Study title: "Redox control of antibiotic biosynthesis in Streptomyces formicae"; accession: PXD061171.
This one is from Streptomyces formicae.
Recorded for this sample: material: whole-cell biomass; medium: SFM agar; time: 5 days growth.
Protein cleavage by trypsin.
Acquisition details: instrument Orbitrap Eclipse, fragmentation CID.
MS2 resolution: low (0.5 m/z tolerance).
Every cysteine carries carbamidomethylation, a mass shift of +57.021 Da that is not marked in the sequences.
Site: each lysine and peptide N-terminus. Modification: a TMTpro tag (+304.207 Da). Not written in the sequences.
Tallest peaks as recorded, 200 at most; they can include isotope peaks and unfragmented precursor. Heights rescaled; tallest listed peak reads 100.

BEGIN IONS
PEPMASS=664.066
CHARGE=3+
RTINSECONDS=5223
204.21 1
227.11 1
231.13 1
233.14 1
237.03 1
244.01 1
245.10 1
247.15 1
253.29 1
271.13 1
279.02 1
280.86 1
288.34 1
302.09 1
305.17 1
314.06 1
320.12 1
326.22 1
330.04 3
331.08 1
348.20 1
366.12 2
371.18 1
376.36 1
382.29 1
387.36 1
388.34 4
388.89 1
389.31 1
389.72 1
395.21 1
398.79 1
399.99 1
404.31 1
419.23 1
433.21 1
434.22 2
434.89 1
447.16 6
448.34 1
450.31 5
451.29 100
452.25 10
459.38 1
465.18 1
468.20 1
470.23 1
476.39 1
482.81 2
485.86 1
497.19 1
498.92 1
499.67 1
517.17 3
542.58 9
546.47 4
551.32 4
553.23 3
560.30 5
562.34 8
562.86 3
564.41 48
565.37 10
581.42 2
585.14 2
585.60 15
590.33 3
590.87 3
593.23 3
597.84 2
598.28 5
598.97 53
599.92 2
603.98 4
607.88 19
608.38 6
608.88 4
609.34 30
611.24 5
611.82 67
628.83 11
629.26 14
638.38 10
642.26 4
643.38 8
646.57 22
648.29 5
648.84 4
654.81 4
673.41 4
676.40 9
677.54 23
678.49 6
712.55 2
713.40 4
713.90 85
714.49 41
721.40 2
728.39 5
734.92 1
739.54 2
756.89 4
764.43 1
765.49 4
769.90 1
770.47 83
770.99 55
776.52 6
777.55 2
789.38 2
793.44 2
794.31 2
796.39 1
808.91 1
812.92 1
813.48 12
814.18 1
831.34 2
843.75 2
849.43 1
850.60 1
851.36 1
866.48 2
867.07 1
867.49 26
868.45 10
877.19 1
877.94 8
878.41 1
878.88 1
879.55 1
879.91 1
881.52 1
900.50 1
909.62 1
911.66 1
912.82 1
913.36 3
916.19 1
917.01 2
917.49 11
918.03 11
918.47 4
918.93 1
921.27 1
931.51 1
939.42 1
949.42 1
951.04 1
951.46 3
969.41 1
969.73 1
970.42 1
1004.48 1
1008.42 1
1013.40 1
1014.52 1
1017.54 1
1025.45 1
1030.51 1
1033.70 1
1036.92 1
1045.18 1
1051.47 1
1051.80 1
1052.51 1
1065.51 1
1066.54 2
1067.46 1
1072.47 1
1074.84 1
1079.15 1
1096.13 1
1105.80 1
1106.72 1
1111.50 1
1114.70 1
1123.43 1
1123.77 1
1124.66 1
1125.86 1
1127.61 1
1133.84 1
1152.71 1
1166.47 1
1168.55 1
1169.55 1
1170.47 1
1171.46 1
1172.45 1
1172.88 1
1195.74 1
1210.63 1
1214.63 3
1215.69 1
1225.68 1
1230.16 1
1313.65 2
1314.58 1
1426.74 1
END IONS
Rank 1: YGITGAPSYVLLK
Match probability: 0.99
PTMs: only the fixed ones
Molecular formula: C82[13C]14H154N16[15N]4O24
Explained intensity: 48%
Bonds covered: 7 of 12
Protein match: Thioredoxin (KY5_7594, A0A291QM43)
Position in protein: 75-87
Protein's organism: Streptomyces formicae
Measured neutral mass: 1989.176 Da
Stretches of unproven order: Y1-I3, G5-A6, P7-Y9
Fragment matches: 451.29 is y1; 452.25 is y1 isotope; 546.47 is y2-H2O; 562.34 is y7²⁺; 564.41 is y2; 565.37 is y2 isotope; 598.97 is b9-H2O²⁺; 607.88 is b9²⁺; 638.38 is b3; 677.54 is y3; 678.49 is y3 isotope; 713.90 is b11²⁺; 721.40 is b4-H2O; 739.54 is b4; 770.47 is b12²⁺; 776.52 is y4; 777.55 is y4 isotope; 867.49 is b6; 868.45 is b6 isotope; 1214.63 is b9; 1215.69 is b9 isotope; 1313.65 is b10; 1314.58 is b10 isotope